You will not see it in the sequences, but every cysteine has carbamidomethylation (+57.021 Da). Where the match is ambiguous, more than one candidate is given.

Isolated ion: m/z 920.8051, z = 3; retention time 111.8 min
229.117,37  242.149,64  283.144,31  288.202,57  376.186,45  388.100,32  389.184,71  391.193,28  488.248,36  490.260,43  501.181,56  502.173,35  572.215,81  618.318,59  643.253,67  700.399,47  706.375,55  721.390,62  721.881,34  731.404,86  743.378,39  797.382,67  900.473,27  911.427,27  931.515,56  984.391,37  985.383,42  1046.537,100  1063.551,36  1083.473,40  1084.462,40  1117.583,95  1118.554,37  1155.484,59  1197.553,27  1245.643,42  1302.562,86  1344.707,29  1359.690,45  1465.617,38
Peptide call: VTSPPAPQEPLDSPPALYAEPLDSLR
Match probability: 90%
Explained intensity: 20% | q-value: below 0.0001 | Species: Cricetulus griseus | Neutral mass: 2759.393 Da
Matched peaks: 288.202 -> y2, 490.260 -> y4, 700.399 -> y6, 900.473 -> y8, 1063.551 -> y9, 1344.707 -> y12, 721.390 -> y13 2+, 1117.583 -> b11
Another precursor seems to contribute: LQMEAGLCEEQLNQADSLLQSDIR, 3+, precursor 921.10. Ions: 242.149 -> b2, 618.318 -> y5, 731.404 -> y6, 743.378 -> b7, 931.515 -> y8, 1245.643 -> y11, 1359.690 -> y12

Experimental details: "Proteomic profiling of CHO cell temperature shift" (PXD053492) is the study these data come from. The sample was sourced from Cricetulus griseus. The sample: strain: CHO-K1 (monoclonal antibody producing); material: cells; medium: SFM-II; treatment: temperature shift to 31 °C. Digest: trypsin. Data were collected with HCD fragmentation on Orbitrap Eclipse.